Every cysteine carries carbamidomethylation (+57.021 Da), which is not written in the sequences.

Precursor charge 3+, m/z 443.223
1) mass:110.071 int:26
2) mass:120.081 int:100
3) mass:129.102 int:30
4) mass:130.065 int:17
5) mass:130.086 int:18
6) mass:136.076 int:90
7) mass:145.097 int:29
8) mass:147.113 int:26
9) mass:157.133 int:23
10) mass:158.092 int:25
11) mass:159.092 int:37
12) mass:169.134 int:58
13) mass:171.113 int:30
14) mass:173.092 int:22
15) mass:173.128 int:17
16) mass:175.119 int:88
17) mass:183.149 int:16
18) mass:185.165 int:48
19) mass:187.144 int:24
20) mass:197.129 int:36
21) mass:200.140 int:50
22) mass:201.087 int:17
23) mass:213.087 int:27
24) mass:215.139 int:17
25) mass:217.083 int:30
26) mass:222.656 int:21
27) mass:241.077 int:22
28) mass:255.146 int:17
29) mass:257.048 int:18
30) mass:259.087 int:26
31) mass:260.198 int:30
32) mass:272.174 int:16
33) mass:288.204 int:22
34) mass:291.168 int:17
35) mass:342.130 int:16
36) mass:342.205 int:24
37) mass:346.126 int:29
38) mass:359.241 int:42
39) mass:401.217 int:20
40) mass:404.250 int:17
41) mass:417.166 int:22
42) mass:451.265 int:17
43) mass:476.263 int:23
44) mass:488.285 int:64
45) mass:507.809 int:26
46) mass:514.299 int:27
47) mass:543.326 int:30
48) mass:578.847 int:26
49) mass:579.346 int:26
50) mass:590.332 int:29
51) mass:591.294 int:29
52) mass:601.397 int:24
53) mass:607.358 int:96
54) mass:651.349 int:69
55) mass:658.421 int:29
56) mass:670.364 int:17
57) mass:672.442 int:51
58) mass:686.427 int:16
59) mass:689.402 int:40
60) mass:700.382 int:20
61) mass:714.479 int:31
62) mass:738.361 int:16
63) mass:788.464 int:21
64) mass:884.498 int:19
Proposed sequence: SEEAFIYEAIR [secure]
PTMs: none
Elemental formula: C60H90N14O20
Monoisotopic mass: 1326.6456 Da
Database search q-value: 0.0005
Source protein: Putative acyltransferase Rv0859 (fadA, O53871)
Protein positions: 2-12
Interpreted peaks: 120.081: imm F, 136.076: imm Y, 175.119: y1, 651.349: y5, 488.285: y4, 359.241: y3, 217.083: b2, 346.126: b3, 158.092: y1-17, 417.166: b4, 288.204: y2

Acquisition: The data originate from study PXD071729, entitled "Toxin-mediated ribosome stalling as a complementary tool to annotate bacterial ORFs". Source organism: Mycobacterium tuberculosis H37Rv. The peptides come from proteins digested with trypsin. Measured on Orbitrap Eclipse.